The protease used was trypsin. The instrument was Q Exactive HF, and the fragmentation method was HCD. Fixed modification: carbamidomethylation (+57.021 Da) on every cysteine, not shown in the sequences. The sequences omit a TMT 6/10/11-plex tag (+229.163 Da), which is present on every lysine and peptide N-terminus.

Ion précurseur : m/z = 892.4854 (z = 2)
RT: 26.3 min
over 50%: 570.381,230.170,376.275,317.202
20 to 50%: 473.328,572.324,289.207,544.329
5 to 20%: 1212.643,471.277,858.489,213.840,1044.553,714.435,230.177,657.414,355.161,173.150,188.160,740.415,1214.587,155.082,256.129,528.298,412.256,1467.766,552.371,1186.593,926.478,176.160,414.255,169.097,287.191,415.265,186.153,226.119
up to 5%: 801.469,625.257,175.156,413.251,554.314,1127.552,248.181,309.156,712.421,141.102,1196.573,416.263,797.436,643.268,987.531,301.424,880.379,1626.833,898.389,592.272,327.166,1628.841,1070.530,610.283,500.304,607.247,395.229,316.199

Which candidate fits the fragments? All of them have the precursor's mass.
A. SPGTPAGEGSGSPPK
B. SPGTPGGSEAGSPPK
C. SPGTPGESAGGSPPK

Option: A; peptide: SPGTPAGEGSGSPPK. The b and y ion matches total 21 for A, 14 for B and 14 for C.

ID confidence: 99%
What each peak is: y1 at 376.275, y2 at 473.328, y3 at 570.381, y4 at 657.414, y5 at 714.435, y6 at 801.469, y7 at 858.489, y8 at 987.531, y9 at 1044.553, y11 at 1212.643, y14 at 1467.766, b1 at 317.202, b2 at 414.255, b3 at 471.277, b4 at 572.324, b6 at 740.415, b7 at 797.436, b8 at 926.478, b10 at 1070.530, b11 at 1127.552, b12 at 1214.587, y3-H2O at 552.371, b4-H2O at 554.314, b12-H2O at 1196.573, a1 at 289.207, a4 at 544.329, a6 at 712.421, a12 at 1186.593, internal PA-CO at 141.102, internal PG at 155.082, internal PA at 169.097, internal PAG at 226.119, internal PGT at 256.129, internal GTPA at 327.166, internal PAGE at 355.161, tag ion at 230.170